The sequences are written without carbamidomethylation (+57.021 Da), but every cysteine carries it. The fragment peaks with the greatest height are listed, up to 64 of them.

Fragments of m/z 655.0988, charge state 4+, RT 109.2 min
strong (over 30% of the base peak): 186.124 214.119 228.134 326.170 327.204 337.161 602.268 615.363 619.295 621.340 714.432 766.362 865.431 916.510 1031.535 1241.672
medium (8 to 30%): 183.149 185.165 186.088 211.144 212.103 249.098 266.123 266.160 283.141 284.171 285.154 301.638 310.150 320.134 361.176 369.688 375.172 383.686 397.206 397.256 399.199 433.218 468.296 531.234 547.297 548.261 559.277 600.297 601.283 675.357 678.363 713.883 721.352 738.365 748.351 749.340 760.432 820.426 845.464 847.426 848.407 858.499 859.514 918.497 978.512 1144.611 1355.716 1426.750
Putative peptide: QHAPNAFVINVANPLDAMVFALHK (confidence 99%)
Molecular formula: C120H185N33O31S
Theoretical neutral mass: 2616.3635 Da
Mass error: +1.0 ppm
Intensity explained: 91%
Protein match: Malate dehydrogenase (mdh, Q6ZZC6)
Protein positions: 114-137
Protein's organism: Myxococcus xanthus
Neutral mass: 2616.366 Da
Residues the ladder does not order: Q1-H2, P4-N5, N10-V11, H23-K24
Peak assignments:
| m/z | ion |
|---|---|
| 183.149 | int. PL-CO |
| 186.088 | int. NA |
| 186.124 | int. NV-CO |
| 211.144 | int. PL |
| 212.103 | int. PN |
| 214.119 | int. NV |
| 228.134 | int. IN |
| 249.098 | b2-NH3+ |
| 266.123 | b2+ |
| 266.160 | y2-H2O+ |
| 283.141 | int. APN |
| 284.171 | y2+ |
| 285.154 | int. NVA |
| 301.638 | b6-NH3++ |
| 310.150 | b6++ |
| 320.134 | b3-NH3+ |
| 326.170 | int. PLD |
| 327.204 | int. VIN |
| 337.161 | b3+ |
| 375.172 | b7-NH3++ |
| 383.686 | b7++ |
| 397.206 | int. PLDA |
| 397.256 | y3+ |
| 399.199 | int. NVAN |
| 433.218 | b8++ |
| 468.296 | y4+ |
| 531.234 | b5-NH3+ |
| 547.297 | y15+++ |
| 548.261 | b5+ |
| 601.283 | b6-H2O+ |
| 602.268 | b6-NH3+ |
| 615.363 | y5+ |
| 619.295 | b6+ |
| 621.340 | y11++ |
| 678.363 | y12++ |
| 713.883 | y13++ |
| 714.432 | y6+ |
| 738.365 | a7+ |
| 748.351 | b7-H2O+ |
| 749.340 | b7-NH3+ |
| 766.362 | b7+ |
| 820.426 | y15++ |
| 845.464 | y7+ |
| 847.426 | b8-H2O+ |
| 848.407 | b8-NH3+ |
| 865.431 | b8+ |
| 916.510 | y8+ |
| 978.512 | b9+ |
| 1031.535 | y9+ |
| 1144.611 | y10+ |
| 1241.672 | y11+ |
| 1355.716 | y12+ |
| 1426.750 | y13+ |

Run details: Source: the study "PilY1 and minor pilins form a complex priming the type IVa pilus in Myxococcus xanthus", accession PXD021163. Sample source (organism): Myxococcus xanthus DK 1622. Conditions of this sample: strain: DK1622 derivative. Protease used: trypsin. MS/MS acquired on Q Exactive.